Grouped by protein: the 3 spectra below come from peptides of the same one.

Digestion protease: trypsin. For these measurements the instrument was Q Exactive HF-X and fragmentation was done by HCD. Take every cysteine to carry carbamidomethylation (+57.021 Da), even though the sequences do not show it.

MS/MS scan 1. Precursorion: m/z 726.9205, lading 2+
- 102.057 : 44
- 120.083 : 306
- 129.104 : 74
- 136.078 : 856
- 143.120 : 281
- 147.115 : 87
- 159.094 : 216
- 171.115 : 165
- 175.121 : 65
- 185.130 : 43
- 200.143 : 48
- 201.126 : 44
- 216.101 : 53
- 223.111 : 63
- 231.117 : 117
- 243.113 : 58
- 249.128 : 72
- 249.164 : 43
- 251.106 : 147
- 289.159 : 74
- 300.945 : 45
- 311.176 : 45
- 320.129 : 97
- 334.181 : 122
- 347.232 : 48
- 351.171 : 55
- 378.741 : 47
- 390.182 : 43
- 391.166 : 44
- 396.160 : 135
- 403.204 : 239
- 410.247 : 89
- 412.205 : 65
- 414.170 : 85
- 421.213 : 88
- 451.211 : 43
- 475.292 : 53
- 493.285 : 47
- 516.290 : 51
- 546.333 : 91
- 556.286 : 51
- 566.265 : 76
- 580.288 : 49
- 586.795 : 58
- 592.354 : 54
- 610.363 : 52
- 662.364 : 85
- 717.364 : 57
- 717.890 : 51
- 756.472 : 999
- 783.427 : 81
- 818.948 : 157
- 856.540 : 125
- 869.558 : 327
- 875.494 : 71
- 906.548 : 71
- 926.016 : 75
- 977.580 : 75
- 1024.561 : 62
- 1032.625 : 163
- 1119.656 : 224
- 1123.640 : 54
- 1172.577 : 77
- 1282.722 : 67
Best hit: GIYSYLPLAQTVK
Confidence in the match: confident
Alternative assignments: n/a
Fragment ions:
- y_1-H2O, 129.104
- Imm-Y, 136.078
- a_2, 143.120
- y_1, 147.115
- b_2, 171.115
- internal-LA, 185.130
- internal-TV, 201.126
- internal-YS-CO, 223.111
- internal-YS, 251.106
- b_3, 334.181
- y_3, 347.232
- y_7²⁺, 378.741
- internal-YSY-H2O, 396.160
- b_4-H2O, 403.204
- internal-PLAQ, 410.247
- internal-YSY, 414.170
- b_4, 421.213
- y_4, 475.292
- y_5, 546.333
- b_5-H2O, 566.265
- internal-PLAQTV, 610.363
- y_7, 756.472
- y_8, 869.558
- y_9, 1032.625
- y_10, 1119.656
- y_11, 1282.722

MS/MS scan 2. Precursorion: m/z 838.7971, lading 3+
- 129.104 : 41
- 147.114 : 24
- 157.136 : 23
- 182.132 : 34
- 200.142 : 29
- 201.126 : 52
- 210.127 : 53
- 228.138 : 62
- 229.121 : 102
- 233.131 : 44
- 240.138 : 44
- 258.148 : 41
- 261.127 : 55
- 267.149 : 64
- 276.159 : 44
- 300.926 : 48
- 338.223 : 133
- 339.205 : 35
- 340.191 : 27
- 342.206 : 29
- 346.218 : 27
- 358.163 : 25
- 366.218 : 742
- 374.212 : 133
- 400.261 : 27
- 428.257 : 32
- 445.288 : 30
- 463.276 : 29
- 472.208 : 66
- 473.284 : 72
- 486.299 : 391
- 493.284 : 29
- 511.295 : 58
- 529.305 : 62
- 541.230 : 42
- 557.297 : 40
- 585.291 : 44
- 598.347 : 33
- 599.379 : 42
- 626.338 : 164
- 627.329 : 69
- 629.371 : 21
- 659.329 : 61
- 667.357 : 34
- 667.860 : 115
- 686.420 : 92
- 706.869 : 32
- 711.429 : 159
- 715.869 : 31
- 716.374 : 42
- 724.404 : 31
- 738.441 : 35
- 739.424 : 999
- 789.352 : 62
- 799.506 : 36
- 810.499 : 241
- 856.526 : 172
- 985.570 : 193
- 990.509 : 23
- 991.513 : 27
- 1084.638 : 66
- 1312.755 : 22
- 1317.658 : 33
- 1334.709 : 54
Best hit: EKVATPGM(ox)TSIADLVEGLSIPIEK
Confidence in the match: confident
Alternative assignments: n/a
Fragment ions:
- y_1-H2O, 129.104
- y_1, 147.114
- b_2-H2O, 240.138
- b_2, 258.148
- y_2, 276.159
- b_3-H2O, 339.205
- b_3-NH3, 340.191
- internal-LVE, 342.206
- y_7²⁺, 400.261
- b_4, 428.257
- y_4, 486.299
- y_9²⁺, 493.284
- b_5-H2O, 511.295
- b_5, 529.305
- b_11-H2O²⁺, 557.297
- y_5, 599.379
- b_13²⁺, 659.329
- y_6, 686.420
- b_14-H2O²⁺, 706.869
- b_14²⁺, 715.869
- b_14²⁺ M+1, 716.374
- y_7, 799.506
- y_8, 856.526
- y_9, 985.570
- y_10, 1084.638
- y_12, 1312.755
- b_13, 1317.658

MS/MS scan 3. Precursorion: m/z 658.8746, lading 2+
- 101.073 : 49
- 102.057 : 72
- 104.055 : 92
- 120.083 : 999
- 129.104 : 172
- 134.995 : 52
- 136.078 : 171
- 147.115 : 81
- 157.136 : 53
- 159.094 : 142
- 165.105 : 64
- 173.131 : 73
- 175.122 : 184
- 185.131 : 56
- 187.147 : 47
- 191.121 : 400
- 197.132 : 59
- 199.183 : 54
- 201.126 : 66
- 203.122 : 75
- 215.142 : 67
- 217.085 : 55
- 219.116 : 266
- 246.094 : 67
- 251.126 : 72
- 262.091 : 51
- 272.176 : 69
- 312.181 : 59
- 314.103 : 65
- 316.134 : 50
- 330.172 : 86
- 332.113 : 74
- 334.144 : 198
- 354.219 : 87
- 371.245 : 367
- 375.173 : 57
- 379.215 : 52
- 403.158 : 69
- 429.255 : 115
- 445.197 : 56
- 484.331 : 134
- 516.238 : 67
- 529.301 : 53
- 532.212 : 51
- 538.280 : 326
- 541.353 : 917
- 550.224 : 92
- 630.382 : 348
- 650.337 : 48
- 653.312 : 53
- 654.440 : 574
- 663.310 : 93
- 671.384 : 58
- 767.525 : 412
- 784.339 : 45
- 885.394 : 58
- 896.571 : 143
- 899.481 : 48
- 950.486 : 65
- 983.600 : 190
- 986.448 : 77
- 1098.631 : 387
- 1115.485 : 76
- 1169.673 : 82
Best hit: FADSELIGLPVR
Confidence in the match: confident
Alternative assignments: n/a
Fragment ions:
- Imm-E, 102.057
- Imm-F, 120.083
- y_1, 175.122
- a_2, 191.121
- internal-PV, 197.132
- internal-SE, 217.085
- b_2, 219.116
- internal-DSE-H2O, 314.103
- b_3-H2O, 316.134
- internal-SEL, 330.172
- internal-DSE, 332.113
- b_3, 334.144
- y_3-NH3, 354.219
- y_3, 371.245
- internal-DSEL, 445.197
- y_4, 484.331
- b_5-H2O, 532.212
- y_5, 541.353
- b_5, 550.224
- y_6, 654.440
- b_6, 663.310
- y_7, 767.525
- y_8, 896.571
- y_9, 983.600
- y_10, 1098.631
- y_11, 1169.673

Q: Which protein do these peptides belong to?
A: Proline--tRNA ligase (proS, A0A2X0R1A9, Brochothrix thermosphacta).

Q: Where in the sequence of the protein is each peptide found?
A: GIYSYLPLAQTVK (38-50), EKVATPGMTSIADLVEGLSIPIEK (253-276), FADSELIGLPVR (516-527).

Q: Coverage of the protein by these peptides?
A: 9%, that is 49 of 566 residues.